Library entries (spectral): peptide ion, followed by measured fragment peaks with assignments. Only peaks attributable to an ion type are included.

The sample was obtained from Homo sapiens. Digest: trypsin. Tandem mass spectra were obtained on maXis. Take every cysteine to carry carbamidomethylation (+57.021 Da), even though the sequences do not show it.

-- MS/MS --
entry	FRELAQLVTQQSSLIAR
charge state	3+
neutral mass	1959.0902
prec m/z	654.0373
472.328 [0.129][y(4)] 617.340 [0.216][b(5)] 646.385 [1.000][y(6)] 701.372 [0.533][b(12) 2+]
728.384 [0.130][b(6)-NH3] 745.401 [0.604][b(6)] 757.422 [0.130][y(7)-NH3] 774.455 [0.158][y(7)]
858.488 [0.750][b(7)] 884.482 [0.371][y(8)-H2O] 902.507 [0.302][y(8)] 957.551 [0.263][b(8)]
1003.551 [0.173][y(9)] 1058.604 [0.343][b(9)]
Estimated probability: 0.99